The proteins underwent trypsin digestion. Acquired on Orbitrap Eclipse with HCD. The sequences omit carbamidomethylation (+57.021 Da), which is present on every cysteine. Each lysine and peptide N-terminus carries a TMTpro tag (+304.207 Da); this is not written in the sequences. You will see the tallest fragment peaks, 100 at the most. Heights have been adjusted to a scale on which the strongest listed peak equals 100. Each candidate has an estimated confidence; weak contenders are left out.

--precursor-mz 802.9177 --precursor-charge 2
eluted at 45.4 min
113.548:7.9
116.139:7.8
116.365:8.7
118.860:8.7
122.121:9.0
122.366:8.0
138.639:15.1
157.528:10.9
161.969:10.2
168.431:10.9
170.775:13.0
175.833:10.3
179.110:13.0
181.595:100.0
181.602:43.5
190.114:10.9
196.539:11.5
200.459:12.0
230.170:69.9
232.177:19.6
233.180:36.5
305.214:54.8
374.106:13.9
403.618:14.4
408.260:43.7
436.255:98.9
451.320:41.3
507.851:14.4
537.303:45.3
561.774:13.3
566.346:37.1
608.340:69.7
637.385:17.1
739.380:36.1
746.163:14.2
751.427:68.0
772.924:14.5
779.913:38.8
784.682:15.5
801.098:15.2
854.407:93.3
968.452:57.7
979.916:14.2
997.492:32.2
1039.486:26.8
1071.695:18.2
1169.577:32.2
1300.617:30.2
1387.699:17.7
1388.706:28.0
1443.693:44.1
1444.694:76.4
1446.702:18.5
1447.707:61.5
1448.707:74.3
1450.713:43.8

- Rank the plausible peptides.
  MTAMDNAS[Formyl]K - very likely, 90%

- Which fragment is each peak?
  436.26 = b1+, 854.41 = b5+, 608.34 = b3+, 751.43 = y4+, 968.45 = b6+, 305.21 = tag ion, 537.30 = b2+, 408.26 = a1+, 451.32 = y1+, 566.35 = y2+, 739.38 = b4+, 1169.58 = y8+, 997.49 = y6+, 1039.49 = b7+, 637.39 = y3+

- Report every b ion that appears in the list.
  b1, b2, b3, b4, b5, b6 and b7.

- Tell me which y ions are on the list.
  y1, y2, y3, y4, y6 and y8.

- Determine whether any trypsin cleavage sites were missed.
  Zero missed sites.